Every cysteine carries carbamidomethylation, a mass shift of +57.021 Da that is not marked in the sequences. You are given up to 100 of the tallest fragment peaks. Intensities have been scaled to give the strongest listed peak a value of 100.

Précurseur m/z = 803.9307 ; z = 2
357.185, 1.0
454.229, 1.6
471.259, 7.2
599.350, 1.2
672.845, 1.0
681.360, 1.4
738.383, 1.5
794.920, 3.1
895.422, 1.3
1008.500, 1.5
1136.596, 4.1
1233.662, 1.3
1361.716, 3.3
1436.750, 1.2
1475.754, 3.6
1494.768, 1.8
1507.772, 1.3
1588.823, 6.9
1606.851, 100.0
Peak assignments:
- y(4), 471.259
- y(5), 599.350
- y(12), 1436.750
- y(13), 1507.772
- b(8), 895.422
- b(9), 1008.500
- b(10), 1136.596
- b(11), 1233.662
- b(12), 1361.716
- b(12)^2, 681.360
- b(13), 1475.754
- b(13)^2, 738.383
- y(4)-NH3, 454.229
- b(12)-NH3^2, 672.845
- prec-H2O^2, 794.920
- prec, 1606.851
Best hit: VAGVCHRDLKPQNL (99%)
Modified residues: only the fixed ones | Precursor error: +3.7 ppm | Bond coverage: 8 of 13 | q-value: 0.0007 | Observed mass: 1605.847 Da | Cleavage: one end was not made by the enzyme | Residues the ladder does not order: G3-D8

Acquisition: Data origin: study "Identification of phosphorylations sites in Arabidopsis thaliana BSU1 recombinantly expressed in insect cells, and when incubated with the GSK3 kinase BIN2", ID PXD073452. The origin of the sample is Arabidopsis thaliana. The study maps in vitro phosphorylation sites of the Arabidopsis phosphatase BSU1 (Kelch domain, phosphatase domain and full-length protein) expressed in baculovirus-infected insect cells. The proteins were analysed alone (control) or after incubation with the GSK3 kinase BIN2 expressed in E. coli, with ATP and MgCl2. enzyme=chymotrypsin.